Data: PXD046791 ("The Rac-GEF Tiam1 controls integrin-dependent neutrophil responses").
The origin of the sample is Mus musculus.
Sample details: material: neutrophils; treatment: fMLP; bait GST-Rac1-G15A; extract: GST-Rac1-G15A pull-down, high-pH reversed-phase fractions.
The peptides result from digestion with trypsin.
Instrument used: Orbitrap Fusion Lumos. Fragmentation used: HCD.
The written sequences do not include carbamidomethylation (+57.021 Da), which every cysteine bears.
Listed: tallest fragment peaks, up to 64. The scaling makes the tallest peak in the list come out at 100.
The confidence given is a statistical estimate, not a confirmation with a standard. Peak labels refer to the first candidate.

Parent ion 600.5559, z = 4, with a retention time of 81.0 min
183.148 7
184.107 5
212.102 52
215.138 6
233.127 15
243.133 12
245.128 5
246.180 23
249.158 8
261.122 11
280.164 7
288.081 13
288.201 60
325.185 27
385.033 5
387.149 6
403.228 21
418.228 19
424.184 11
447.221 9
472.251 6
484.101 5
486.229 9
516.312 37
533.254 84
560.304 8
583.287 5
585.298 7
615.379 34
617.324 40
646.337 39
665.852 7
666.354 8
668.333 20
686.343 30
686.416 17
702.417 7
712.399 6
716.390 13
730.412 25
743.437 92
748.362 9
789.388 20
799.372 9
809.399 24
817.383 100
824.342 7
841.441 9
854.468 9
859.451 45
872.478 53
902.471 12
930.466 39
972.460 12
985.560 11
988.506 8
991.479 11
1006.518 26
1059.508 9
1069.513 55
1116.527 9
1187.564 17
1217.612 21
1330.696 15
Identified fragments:
y2 +VK	246.180
y4 +GD	418.228
y5 +D	533.254
y6 +I	646.337
y7 +Y	809.399
y8 +Y	972.460
y9 +P	1069.513
b3 +(+42.01)-KFE	447.221
b4 +L	560.304
b5 +G	617.324
b6 +L	730.412
b7 +E	859.451
b8 +F	1006.518
b10 +PN	1217.612
b11 +L	1330.696
b11 2+	665.852
y10-NH3 2+	583.287
b6-H2O	712.399
b7-H2O	841.441
b8-H2O	988.506
a6	702.417
DGD internal	288.081
PNL internal	325.185
DGDV internal	387.149
PYY internal	424.184
FPNL internal	472.251
PNLPY internal	585.298
PNLPYY internal	748.362
b11 2+ M+1	666.354
Plausible peptides:
* (+42.01)-KFELGLEFPNLPYYIDGDVK (60%)
* K(+42.01)FELGLEFPNLPYYIDGDVK (5%)
These differ only in where the modification sits.
Precursor neutral mass: 2398.194 Da